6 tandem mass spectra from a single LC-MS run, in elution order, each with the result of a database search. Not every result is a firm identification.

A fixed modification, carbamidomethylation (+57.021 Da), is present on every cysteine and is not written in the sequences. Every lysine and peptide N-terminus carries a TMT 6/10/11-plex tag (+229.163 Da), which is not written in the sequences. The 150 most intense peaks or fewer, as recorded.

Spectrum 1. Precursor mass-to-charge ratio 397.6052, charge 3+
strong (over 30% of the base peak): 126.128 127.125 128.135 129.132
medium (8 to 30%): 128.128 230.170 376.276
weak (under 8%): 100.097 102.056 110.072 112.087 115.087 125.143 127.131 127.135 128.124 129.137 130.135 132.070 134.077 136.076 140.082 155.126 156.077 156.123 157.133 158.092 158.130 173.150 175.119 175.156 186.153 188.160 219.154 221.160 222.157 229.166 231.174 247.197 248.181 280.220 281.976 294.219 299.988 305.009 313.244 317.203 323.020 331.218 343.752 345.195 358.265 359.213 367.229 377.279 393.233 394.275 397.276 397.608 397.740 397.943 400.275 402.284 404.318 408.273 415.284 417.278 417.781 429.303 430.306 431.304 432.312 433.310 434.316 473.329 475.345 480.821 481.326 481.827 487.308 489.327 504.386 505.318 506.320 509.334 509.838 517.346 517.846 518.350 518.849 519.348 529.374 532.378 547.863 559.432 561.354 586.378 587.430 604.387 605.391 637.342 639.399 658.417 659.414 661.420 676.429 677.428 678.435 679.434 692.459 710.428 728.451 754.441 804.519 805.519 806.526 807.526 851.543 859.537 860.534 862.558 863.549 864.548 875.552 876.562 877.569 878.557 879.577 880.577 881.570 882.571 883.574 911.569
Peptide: no reliable match

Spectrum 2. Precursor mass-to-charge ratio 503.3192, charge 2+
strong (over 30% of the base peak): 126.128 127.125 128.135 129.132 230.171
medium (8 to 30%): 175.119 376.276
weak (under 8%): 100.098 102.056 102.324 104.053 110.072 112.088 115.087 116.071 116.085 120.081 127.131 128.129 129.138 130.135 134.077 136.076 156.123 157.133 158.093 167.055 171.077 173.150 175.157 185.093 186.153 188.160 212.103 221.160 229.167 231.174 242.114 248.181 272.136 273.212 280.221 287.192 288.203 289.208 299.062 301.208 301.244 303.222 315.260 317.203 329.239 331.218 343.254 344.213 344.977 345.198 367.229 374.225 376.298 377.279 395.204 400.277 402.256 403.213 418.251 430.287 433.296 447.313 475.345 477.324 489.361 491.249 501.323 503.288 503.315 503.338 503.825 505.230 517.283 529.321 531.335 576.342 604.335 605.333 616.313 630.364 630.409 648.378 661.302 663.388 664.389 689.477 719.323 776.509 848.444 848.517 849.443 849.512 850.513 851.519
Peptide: no peptide assigned

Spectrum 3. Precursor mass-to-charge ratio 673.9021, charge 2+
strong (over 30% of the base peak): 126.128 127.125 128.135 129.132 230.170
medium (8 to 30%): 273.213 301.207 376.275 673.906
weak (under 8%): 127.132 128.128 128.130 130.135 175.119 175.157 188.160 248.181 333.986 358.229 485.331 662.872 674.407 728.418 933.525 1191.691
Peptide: ALAENSGVK (fairly confident)
Chemical formula: C53[13C]8H105N13[15N]2O18
Species: Danio rerio
Order taken from the database: E4-N5, S6-V8
Interpreted peaks:
* 126.128 = tag reporter
* 127.125 = tag reporter
* 127.132 = tag reporter
* 128.128 = tag reporter
* 128.130 = tag reporter
* 128.135 = tag reporter
* 129.132 = tag reporter
* 130.135 = tag reporter
* 230.170 = whole tag
* 273.213 = a1
* 301.207 = b1
* 376.275 = y1
* 485.331 = b3
* 673.906 = prec++
* 674.407 = prec++ isotope
* 728.418 = b5
* 933.525 = y7

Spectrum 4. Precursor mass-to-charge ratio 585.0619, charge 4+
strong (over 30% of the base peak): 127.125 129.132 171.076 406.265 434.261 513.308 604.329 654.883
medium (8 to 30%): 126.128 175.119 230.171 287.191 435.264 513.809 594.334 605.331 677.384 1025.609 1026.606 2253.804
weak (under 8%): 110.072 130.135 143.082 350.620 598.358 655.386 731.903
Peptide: unassigned

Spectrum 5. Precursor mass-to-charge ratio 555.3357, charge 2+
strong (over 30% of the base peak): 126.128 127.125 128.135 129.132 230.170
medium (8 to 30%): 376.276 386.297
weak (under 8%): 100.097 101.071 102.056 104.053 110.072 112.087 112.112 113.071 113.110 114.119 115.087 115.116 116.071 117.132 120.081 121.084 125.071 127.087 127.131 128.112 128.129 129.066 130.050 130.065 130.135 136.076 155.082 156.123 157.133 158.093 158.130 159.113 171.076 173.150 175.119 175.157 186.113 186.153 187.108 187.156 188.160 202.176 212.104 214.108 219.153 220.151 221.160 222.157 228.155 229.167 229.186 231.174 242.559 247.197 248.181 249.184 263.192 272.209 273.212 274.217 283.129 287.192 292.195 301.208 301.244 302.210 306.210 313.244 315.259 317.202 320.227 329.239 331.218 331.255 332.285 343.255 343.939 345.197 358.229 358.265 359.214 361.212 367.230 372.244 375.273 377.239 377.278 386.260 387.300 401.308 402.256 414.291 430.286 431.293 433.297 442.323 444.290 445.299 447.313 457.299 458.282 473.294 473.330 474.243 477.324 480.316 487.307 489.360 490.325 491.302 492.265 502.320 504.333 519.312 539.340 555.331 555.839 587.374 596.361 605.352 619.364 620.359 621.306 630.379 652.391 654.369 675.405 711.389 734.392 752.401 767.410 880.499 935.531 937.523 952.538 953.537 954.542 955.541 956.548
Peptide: VGAYGGK (leaning)
Interpreted peaks:
* 126.128 = tag reporter
* 127.125 = tag reporter
* 127.131 = tag reporter
* 128.129 = tag reporter
* 128.135 = tag reporter
* 129.132 = tag reporter
* 130.135 = tag reporter
* 136.076 = Y immonium
* 230.170 = whole tag
* 231.174 = whole tag isotope
* 301.244 = a1
* 329.239 = b1
* 358.265 = a2
* 376.276 = y1
* 377.278 = y1 isotope
* 386.260 = b2
* 433.297 = y2
* 457.299 = b3
* 473.294 = y3-NH3
* 620.359 = b4

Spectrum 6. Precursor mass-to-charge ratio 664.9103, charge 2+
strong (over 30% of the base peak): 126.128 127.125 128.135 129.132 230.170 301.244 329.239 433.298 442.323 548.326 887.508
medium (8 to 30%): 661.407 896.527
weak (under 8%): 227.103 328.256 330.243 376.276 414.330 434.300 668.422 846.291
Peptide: VLVM(+15.99)HAGK (tentative)
Interpreted peaks:
* 126.128 = tag reporter
* 127.125 = tag reporter
* 128.135 = tag reporter
* 129.132 = tag reporter
* 230.170 = whole tag
* 301.244 = a1
* 329.239 = b1
* 330.243 = b1 isotope
* 376.276 = y1
* 414.330 = a2
* 433.298 = y2
* 434.300 = y2 isotope
* 442.323 = b2
* 896.527 = b6

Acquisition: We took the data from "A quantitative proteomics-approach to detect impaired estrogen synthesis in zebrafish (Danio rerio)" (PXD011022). The sample was prepared from Danio rerio. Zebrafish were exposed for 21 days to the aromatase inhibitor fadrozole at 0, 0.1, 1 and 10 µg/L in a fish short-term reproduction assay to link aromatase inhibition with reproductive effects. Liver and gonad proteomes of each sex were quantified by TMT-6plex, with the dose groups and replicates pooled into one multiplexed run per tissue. The sample: material: testis; time: 21 days exposure. For digestion, trypsin was used. Acquisition instrument: Q Exactive.